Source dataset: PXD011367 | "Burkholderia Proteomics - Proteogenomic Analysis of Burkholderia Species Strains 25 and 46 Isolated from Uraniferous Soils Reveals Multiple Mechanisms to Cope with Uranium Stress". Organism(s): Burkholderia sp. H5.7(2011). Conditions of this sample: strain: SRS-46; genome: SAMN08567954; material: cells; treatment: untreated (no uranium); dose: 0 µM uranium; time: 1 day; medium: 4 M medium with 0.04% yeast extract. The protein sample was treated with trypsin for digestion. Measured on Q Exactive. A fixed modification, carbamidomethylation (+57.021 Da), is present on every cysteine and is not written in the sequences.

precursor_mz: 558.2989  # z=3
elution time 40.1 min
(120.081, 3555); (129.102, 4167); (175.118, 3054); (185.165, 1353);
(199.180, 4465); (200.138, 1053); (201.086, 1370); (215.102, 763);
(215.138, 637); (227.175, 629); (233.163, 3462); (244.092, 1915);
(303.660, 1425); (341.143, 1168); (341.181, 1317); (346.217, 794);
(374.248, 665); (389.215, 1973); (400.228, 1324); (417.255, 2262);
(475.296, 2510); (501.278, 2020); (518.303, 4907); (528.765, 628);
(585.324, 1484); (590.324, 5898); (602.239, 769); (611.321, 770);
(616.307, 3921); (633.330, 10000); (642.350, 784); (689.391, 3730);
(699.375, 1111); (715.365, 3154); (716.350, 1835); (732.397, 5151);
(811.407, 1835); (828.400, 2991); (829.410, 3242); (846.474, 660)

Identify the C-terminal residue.
R = arginine.

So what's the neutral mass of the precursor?
Computed: 1671.875 Da. Method: (m/z − 1.00728) × 3.

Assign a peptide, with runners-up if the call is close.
{"LIDQSAAEIVDTAK[Carbamyl]R": "fairly high"}

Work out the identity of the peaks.
y1 175.118
a2 199.180
internal AE 201.086
internal VD 215.102
b2 227.175
internal DQ 244.092
y2 346.217
y3-NH3 400.228
y3 417.255
y4-NH3 501.278
y4 518.303
y5-NH3 616.307
y5 633.330
y6-NH3 715.365
y6 732.397
b8 828.400

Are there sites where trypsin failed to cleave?
Count: 0.

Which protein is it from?
Small ribosomal subunit protein uS10 (rpsJ, A0A081V0Y7, Burkholderia cepacia), residues 17 to 31.

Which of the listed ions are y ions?
y1, y2, y3, y4, y5 and y6.